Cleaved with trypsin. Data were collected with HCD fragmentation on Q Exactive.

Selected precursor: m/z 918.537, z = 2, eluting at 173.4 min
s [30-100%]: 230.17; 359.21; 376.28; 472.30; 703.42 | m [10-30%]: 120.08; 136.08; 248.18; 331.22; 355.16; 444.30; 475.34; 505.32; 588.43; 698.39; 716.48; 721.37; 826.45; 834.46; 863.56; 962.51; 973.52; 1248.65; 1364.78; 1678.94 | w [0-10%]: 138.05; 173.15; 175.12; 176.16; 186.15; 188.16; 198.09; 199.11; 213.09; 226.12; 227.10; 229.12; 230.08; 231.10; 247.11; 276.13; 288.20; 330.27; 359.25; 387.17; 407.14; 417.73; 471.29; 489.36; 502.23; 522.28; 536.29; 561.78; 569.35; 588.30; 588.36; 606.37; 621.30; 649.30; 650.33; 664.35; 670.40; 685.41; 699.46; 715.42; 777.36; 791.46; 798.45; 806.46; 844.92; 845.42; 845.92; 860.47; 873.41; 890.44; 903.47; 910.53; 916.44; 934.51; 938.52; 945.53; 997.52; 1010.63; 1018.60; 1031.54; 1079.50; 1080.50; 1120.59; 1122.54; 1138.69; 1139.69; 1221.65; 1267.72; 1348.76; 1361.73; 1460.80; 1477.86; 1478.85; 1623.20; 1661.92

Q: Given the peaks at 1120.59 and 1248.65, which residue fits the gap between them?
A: Gap 128.06: glutamine (Q), residue mass 128.06.

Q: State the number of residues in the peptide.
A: 11 residues long.

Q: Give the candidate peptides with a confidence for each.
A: [+229.1629]-ELPEQFFQLVK[+229.1629]
Estimated probability: 99%

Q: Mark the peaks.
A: 120.08 [immonium F] | 199.11 [PE-CO internal] | 227.10 [PE internal] | 230.17 [tag ion] | 276.13 [QF internal] | 331.22 [a1] | 355.16 [PEQ internal] | 359.21 [b1] | 359.25 [y1-NH3] | 376.28 [y1] | 444.30 [a2] | 472.30 [b2] | 475.34 [y2] | 502.23 [PEQF internal] | 536.29 [FFQL internal] | 569.35 [b3] | 588.43 [y3] | 649.30 [PEQFF internal] | 698.39 [b4] | 699.46 [y4-NH3] | 716.48 [y4] | 777.36 [PEQFFQ internal] | 798.45 [a5] | 826.45 [b5] | 863.56 [y5] | 945.53 [a6] | 973.52 [b6] | 1010.63 [y6] | 1120.59 [b7] | 1138.69 [y7] | 1248.65 [b8] | 1267.72 [y8] | 1361.73 [b9] | 1364.78 [y9] | 1460.80 [b10] | 1477.86 [y10] | 1478.85 [y10 isotope]

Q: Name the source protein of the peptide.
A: Leucine-rich repeat-containing protein 1 (LRRC1, Q9BTT6), residues 50 to 60.

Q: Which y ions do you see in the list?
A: y1, y2, y3, y4, y5, y6, y7, y8, y9 and y10.

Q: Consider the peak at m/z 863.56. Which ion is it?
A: m/z 863.56 represents y5, namely the last 5 residues (FQLVK), charge 1+.

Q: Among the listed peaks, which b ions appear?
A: b1, b2, b3, b4, b5, b6, b7, b8, b9 and b10.